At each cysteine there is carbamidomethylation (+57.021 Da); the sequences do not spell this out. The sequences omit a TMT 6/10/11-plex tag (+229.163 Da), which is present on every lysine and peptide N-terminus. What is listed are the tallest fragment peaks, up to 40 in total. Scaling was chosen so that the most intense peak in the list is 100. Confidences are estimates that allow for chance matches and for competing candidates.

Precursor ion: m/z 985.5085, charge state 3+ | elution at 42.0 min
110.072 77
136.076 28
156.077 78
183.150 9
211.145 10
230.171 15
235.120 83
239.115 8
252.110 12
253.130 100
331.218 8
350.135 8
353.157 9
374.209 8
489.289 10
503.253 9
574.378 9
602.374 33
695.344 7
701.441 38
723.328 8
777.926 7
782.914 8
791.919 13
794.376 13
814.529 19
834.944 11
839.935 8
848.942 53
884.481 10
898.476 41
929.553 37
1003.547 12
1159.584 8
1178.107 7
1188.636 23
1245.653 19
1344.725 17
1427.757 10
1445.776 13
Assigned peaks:
- y1 +H, 156.077
- y2 +P, 253.130
- y10, 1159.584
- b1 +T, 331.218
- b3 +TG, 489.289
- b4 +I, 602.374
- b5 +V, 701.441
- b6 +L, 814.529
- b7 +D, 929.553
- b10 +SGD, 1188.636
- b11 +G, 1245.653
- b12 +V, 1344.725
- b13 +T, 1445.776
- b14^2 +H, 791.919
- b15^2 +N, 848.942
- b16^2 +V, 898.476
- b18^2 +PI, 1003.547
- b21^2 +YEG, 1178.107
- y2-18, 235.120
- b13-18, 1427.757
- b14-18^2, 782.914
- b15-18^2, 839.935
- a4, 574.378
- int. PI-28, 183.150
- int. PI, 211.145
- int. TH, 239.115
- int. HN, 252.110
- int. YEG, 350.135
- int. THN, 353.157
- int. PIY, 374.209
- int. PIYE, 503.253
- immonium H, 110.072
- immonium Y, 136.076
- cleaved tag, 230.171
Rank 1: TTGIVLDSGDGVTHNVPIYEGYALPH, near certain
Modified residues: only the fixed ones | Molecular formula: C130[13C]4H205N32[15N]O42 | Intensity explained: 94% | Bonds covered: 17 of 25 | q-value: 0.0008 | Measured neutral mass: 2953.504 Da | Cleavage: one end was not made by the enzyme

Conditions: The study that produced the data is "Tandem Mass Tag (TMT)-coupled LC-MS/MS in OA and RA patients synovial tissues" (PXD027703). Taxonomy: Homo sapiens. Quantitative proteomics comparing synovial tissue from rheumatoid arthritis and osteoarthritis patients undergoing joint replacement. Patient samples were pooled into three groups per disease, TMT-labelled, combined into one multiplex and fractionated by high pH reversed phase; each run is one fraction of the mixed sample. Sample details: run type: fraction series; material: synovial tissue; mixed groups: rheumatoid arthritis pools and osteoarthritis pools; extract: high pH reversed-phase peptide fraction. Protease used: trypsin. Mass spectrometer Q Exactive, fragmentation HCD.